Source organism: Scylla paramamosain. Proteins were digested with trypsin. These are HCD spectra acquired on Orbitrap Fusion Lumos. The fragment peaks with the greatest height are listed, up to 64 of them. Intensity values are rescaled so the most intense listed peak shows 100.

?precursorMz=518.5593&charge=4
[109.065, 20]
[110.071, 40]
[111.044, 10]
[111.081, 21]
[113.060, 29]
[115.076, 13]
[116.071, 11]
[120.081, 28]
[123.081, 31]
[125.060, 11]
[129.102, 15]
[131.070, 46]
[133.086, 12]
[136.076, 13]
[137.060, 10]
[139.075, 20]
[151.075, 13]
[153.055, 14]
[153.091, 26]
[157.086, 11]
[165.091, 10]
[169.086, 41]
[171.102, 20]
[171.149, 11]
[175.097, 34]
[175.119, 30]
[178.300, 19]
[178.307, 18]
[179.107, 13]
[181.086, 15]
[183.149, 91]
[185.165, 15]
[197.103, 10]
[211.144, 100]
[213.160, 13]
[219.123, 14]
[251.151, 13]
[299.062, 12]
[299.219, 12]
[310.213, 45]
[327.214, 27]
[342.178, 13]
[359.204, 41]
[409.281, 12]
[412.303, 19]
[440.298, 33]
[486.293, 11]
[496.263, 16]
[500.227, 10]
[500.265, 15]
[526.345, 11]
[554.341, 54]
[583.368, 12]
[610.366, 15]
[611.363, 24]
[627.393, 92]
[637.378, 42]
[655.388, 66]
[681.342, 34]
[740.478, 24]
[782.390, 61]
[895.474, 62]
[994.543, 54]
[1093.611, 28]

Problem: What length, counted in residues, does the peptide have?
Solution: The peptide is 19 residues long.

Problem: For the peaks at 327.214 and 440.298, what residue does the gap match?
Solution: For a gap of 113.084, the match is leucine or isoleucine (L/I), with residue mass 113.084.

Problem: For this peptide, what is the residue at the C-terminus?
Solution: Residue: arginine (R).

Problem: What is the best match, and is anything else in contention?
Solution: RGIINTIPLVVLTGQHPSR [0.99]

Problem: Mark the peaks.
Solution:
627.393 a6+
655.388 b6+
895.474 y8+
782.390 y7+
554.341 b5+
994.543 y9+
310.213 int(PLV)
637.378 b6-H2O+
359.204 y3+
110.071 immonium H
681.342 y6+
440.298 b4+
175.119 y1+
1093.611 y10+
327.214 b3+
171.102 y3-H2O++
412.303 a4+
496.263 y4+
342.178 y3-NH3+
409.281 int(PLVV)
299.219 a3+
526.345 a5+
197.103 b2-NH3+